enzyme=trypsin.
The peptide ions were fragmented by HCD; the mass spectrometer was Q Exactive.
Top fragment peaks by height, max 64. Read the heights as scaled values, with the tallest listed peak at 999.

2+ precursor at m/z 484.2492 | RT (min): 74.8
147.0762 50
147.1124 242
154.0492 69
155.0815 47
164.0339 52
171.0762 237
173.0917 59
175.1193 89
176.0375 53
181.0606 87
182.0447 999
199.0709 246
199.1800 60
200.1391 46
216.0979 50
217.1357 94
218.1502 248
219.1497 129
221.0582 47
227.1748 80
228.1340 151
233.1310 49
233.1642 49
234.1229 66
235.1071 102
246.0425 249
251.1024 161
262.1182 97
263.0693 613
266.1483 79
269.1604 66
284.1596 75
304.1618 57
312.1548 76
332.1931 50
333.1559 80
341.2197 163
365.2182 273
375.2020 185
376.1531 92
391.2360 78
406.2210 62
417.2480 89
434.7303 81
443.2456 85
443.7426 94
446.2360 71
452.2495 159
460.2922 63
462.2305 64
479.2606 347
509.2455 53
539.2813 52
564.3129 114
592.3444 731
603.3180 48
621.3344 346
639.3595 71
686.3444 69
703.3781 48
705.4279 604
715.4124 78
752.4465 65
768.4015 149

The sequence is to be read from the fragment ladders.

Converting the precursor at m/z 484.2492 (2+) to neutral mass gives 966.484 Da.

Take water plus a proton (19.018) as the start and read the y series from the C-terminus:
y1 147.1124: +128.0946 = K
y2 218.1502: +71.0378 = A
y3 365.2182: +147.0680 = F
y4 479.2606: +114.0424 = N
y5 592.3444: +113.0838 = L/I
y6 705.4279: +113.0835 = L/I
How far from the last y ion to MH+? 262.06 = possibly D + M(+15.99), or M + M

b ladder, starting at 1.007 for a proton, read from the N-terminus:
b2 263.0693: +262.0620 = possibly D + M(+15.99), or M + M
b3 376.1531: +113.0838 = L/I

Combined: <gap 262.0620>LLNFAK. These steps give only the mass of each gap. I and L are not distinguished.

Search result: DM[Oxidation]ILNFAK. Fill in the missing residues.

262.0620: DM[Oxidation], 262.062 by calculation
Its calculated mass is 966.484 Da, and the precursor gives 966.484.

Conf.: near certain, 99%
Annotation: {"147.1124": "y1", "218.1502": "y2", "365.2182": "y3", "479.2606": "y4", "592.3444": "y5", "705.4279": "y6", "263.0693": "b2", "376.1531": "b3", "200.1391": "y2-H2O", "462.2305": "y4-NH3", "199.0709": "b2-CH4SO", "312.1548": "b3-CH4SO", "539.2813": "b5-CH4SO", "452.2495": "prec-CH4SO^2", "333.1559": "internal NFA", "341.2197": "internal ILN", "375.2020": "internal LNF", "446.2360": "internal LNFA"}